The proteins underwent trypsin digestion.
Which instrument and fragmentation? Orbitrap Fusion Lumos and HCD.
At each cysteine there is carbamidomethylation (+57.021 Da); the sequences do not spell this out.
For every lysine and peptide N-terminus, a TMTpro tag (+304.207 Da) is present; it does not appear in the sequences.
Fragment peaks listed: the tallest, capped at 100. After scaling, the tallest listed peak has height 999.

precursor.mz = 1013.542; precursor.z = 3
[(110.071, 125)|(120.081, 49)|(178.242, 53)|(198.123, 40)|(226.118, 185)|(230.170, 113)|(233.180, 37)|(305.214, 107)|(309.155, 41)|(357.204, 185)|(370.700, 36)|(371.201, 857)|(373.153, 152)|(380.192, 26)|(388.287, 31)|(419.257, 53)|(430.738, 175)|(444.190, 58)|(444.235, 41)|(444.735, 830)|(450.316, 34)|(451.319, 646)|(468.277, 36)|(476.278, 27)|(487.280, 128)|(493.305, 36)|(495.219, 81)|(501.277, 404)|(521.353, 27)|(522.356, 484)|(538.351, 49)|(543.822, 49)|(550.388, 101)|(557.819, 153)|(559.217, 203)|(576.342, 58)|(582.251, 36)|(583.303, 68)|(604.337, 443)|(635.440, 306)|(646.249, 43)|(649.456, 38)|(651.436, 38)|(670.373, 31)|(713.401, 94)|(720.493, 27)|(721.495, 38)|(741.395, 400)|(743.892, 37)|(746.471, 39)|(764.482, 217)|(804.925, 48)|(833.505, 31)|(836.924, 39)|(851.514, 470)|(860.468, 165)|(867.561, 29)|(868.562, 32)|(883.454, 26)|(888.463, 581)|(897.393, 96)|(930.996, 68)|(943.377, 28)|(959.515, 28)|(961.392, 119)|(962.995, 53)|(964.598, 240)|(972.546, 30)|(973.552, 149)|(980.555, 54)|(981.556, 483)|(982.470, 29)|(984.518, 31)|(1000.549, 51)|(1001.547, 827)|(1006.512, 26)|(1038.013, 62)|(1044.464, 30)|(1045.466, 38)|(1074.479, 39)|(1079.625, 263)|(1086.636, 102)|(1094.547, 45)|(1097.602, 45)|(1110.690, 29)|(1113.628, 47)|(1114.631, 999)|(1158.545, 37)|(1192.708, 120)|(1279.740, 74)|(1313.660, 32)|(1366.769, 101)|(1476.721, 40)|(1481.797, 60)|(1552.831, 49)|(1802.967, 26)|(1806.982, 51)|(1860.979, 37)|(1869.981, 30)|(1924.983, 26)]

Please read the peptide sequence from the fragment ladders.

From precursor m/z 1013.542 and charge 3+, the neutral mass comes to 3037.604 Da.

y ladder (C-terminus first), start = water + proton (19.018):
y1 451.319: +432.301 = K(+304.21)
y2 522.356: +71.037 = A
y3 635.440: +113.084 = L/I
y4 764.482: +129.042 = E
y5 851.514: +87.032 = S
y6 964.598: +113.084 = L/I
y7 1079.625: +115.027 = D
y8 1192.708: +113.083 = L/I
y9 1279.740: +87.032 = S
y10 1366.769: +87.029 = S
y11 1481.797: +115.028 = D
y12 1552.831: +71.034 = A
y? 1924.983: +372.152 = maybe W + W
Step from the last y ion to MH+: 1113.63 = unidentified residues

b ladder, read from the N-terminal end, beginning with a proton (1.007):
b1 419.257: +418.250 = N with the terminal +304.21
b2 476.278: +57.021 = G
b3 604.337: +128.059 = Q
b4 741.395: +137.058 = H
b5 888.463: +147.068 = F
b6 1001.547: +113.084 = L/I
b7 1114.631: +113.084 = L/I

From these steps alone: NGQHFLL[gap 372.152]ADSSLDLSELAK. L = Leu or Ile.

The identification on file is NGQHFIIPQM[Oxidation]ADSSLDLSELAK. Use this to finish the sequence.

PQM[Oxidation] weighs 372.147, for the gap of 372.152.
The peptide's calculated mass is 3037.604 Da.

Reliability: almost certain, 99%
Annotated peaks: b7 at 1114.631, b4++ at 371.201, b5++ at 444.735, b6 at 1001.547, y1 at 451.319, b5 at 888.463, y2 at 522.356, y5 at 851.514, b3 at 604.337, b6++ at 501.277, b4 at 741.395, y3 at 635.440, y7 at 1079.625, y6 at 964.598, y4 at 764.482, PQM[Oxidation]AD internal at 559.217, PQ internal at 226.118, a5 at 860.468, b7++ at 557.819, PQM[Oxidation] internal at 373.153, a6 at 973.552, imm. H at 110.071, y8 at 1192.708, tag ion at 305.214, a7 at 1086.636, y10 at 1366.769, a4 at 713.401, y9 at 1279.740, y15-CH4SO++ at 930.996, b16++ at 1038.013, y11 at 1481.797, a3 at 576.342, PQM[Oxidation]A internal at 444.190, y15++ at 962.995, b1 at 419.257, y12 at 1552.831, imm. F at 120.081, b17++ at 1094.547, b7-NH3 at 1097.602, PQM[Oxidation]ADS internal at 646.249, PQ-CO internal at 198.123, b12++ at 836.924, y4-H2O at 746.471, y15-CH4SO at 1860.979, b10++ at 743.892, b9++ at 670.373, y5-H2O at 833.505, b6-NH3 at 984.518, b2 at 476.278, y15 at 1924.983